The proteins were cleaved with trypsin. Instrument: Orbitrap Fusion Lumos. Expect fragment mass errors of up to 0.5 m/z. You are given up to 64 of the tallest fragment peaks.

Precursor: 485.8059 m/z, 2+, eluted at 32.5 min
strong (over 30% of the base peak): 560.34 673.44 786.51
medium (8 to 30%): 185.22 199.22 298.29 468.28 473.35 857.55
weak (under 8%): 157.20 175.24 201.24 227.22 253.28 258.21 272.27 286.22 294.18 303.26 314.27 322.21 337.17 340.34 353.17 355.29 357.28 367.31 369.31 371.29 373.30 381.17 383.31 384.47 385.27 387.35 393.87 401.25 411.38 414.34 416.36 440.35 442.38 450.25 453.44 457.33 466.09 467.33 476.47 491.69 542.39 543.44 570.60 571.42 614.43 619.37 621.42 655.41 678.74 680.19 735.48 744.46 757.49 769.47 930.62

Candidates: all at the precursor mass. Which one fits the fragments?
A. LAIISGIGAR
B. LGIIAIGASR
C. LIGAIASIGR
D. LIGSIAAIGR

Best fit: A
Totals of matched b and y ions: 13 for A, 3 for B, 6 for C and 6 for D.

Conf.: 99%
Fragment ions: {"175.24": "y1", "185.22": "b2", "286.22": "y3-NH3", "298.29": "b3", "303.26": "y3", "383.31": "a4", "411.38": "b4", "416.36": "y4", "473.35": "y5", "542.39": "y6-H2O", "560.34": "y6", "655.41": "y7-H2O", "673.44": "y7", "769.47": "y8-NH3", "786.51": "y8", "857.55": "y9"}